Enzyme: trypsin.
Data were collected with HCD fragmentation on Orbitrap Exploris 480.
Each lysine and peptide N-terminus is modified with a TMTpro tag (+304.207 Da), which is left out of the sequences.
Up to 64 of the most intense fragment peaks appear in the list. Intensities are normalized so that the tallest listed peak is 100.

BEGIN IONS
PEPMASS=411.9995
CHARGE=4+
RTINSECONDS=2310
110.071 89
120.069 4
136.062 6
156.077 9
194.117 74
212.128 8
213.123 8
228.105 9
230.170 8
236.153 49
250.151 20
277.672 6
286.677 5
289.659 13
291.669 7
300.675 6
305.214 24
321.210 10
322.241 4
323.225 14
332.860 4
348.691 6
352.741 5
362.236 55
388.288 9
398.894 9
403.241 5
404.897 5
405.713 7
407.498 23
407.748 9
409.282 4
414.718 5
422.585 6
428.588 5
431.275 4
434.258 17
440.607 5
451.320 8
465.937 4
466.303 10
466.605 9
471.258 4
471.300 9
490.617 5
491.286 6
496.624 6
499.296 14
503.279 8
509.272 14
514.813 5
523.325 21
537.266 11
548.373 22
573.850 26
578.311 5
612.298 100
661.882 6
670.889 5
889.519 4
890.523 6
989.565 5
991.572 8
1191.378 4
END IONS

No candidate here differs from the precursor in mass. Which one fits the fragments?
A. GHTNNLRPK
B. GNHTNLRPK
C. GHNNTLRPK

It is A, GHTNNLRPK. Matched ions (b and y): 15 for A, 10 for B and 12 for C.

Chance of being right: 0.99
Identified fragments:
y1	451.320
y2	548.373
y3^2+	352.741
y4^2+	409.282
y5^2+	466.303
y6^2+	523.325
y7^2+	573.850
y8^3+	428.588
b1	362.236
b2	499.296
b2^2+	250.151
b3^2+	300.675
b5^2+	414.718
b6^2+	471.258
b8^3+	398.894
y6-NH3^2+	514.813
b3-H2O^2+	291.669
b4-H2O^2+	348.691
b5-H2O^2+	405.713
a2	471.300
prec-H2O^4+	407.498
immonium H	110.071
tag ion	305.214
prec-H2O^4+ 13C	407.748